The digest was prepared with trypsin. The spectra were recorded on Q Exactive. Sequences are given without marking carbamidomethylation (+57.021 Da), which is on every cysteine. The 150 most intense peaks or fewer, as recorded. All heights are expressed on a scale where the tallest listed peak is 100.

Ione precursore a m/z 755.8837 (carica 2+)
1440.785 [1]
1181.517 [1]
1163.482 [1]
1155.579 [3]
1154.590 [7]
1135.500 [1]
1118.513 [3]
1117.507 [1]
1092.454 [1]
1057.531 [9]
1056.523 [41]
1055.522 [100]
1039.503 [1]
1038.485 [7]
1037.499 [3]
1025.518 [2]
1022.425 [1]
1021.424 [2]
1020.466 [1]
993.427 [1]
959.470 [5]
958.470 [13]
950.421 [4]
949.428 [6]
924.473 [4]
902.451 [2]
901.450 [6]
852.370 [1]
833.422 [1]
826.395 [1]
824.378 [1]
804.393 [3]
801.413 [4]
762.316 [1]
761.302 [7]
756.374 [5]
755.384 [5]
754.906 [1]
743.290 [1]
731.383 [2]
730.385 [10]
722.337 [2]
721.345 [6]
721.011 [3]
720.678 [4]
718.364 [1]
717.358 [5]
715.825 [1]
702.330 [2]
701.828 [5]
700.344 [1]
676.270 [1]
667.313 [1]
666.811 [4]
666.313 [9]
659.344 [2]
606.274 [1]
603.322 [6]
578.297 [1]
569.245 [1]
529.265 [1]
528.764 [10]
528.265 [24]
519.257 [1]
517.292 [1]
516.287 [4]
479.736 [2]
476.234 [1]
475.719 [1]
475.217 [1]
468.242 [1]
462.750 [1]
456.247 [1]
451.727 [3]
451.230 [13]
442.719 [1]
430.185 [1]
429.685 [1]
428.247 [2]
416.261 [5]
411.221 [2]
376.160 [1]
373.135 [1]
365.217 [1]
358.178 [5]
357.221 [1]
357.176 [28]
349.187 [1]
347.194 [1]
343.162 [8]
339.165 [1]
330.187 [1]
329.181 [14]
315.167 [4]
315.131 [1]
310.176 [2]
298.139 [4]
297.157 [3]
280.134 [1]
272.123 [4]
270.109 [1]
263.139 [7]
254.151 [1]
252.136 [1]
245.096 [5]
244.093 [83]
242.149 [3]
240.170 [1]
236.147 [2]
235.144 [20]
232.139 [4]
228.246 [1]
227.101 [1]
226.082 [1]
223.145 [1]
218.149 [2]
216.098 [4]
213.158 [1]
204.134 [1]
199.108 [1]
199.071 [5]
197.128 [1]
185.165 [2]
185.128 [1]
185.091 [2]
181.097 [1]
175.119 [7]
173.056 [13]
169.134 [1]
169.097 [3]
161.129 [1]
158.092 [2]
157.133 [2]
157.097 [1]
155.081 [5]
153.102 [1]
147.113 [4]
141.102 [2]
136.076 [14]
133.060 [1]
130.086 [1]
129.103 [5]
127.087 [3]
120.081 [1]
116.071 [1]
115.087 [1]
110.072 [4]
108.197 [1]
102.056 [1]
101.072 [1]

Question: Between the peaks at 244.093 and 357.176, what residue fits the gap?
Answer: The step is 113.083; leucine or isoleucine (L/I) has residue mass 113.084 and matches it.

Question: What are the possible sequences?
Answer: DGAIVPGPSNSGNIGR, probability 99%

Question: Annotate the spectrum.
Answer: PG-CO internal = 127.087 | PG internal = 155.081 | PS-CO internal = 157.097 | AI-CO internal = 157.133 | y1-NH3 = 158.092 | VP-CO internal = 169.134 | b2 = 173.056 | y1 = 175.119 | PS internal = 185.091 | AI internal = 185.128 | IV-CO internal = 185.165 | VP internal = 197.128 | IV internal = 213.158 | a3 = 216.098 | b3-H2O = 226.082 | y2 = 232.139 | GAI internal = 242.149 | b3 = 244.093 | b3 isotope = 245.096 | PGP internal = 252.136 | VPG internal = 254.151 | a4 = 329.181 | a4 isotope = 330.187 | b4-H2O = 339.165 | b4 = 357.176 | b4 isotope = 358.178 | a5 = 428.247 | y9-NH3++ = 442.719 | y9++ = 451.230 | b5 = 456.247 | y10++ = 479.736 | y5 = 516.287 | y5 isotope = 517.292 | y11-H2O++ = 519.257 | y11++ = 528.265 | y11++ isotope = 528.764 | y11++ 2nd isotope = 529.265 | y6 = 603.322 | y7-NH3 = 700.344 | y7 = 717.358 | y7 isotope = 718.364 | y8 = 804.393 | y9 = 901.450 | y9 isotope = 902.451 | y10 = 958.470 | y10 isotope = 959.470 | y11-H2O = 1037.499 | y11-NH3 = 1038.485 | y11 = 1055.522 | y11 isotope = 1056.523 | y11 2nd isotope = 1057.531 | y12 = 1154.590